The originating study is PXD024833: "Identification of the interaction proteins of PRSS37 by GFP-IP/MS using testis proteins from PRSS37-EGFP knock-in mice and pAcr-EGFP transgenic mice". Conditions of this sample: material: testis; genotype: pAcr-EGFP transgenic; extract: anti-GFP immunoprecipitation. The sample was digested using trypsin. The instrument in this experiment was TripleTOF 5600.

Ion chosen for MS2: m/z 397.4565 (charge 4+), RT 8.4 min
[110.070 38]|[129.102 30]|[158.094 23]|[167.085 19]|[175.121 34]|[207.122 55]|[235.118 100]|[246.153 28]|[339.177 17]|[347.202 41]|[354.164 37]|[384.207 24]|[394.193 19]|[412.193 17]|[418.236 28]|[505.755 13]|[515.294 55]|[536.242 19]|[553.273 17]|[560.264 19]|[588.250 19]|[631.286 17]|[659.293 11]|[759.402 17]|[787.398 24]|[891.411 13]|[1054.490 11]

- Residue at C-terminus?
  R = arginine.

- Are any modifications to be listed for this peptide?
  None.

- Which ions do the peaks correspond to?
  175.121 -> y1 | 246.153 -> y2 | 347.202 -> y3 | 418.236 -> y4 | 515.294 -> y5 | 553.273 -> b5 | 787.398 -> b7 | 394.193 -> b7²⁺ | 158.094 -> y1-NH3 | 536.242 -> b5-NH3 | 1054.490 -> b10-H2O | 207.122 -> internal HP-CO | 235.118 -> internal HP | 110.070 -> Imm-H

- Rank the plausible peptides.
  KATDHPHPSTPATAR
Posterior probability: 99%

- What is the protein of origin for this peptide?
  Citron Rho-interacting kinase (Cit, P49025), residues 1323 to 1337.

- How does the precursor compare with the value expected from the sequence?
  The theoretical value, m/z 397.4563, yields a relative error of +0.5 ppm.

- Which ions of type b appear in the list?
  b5 and b7.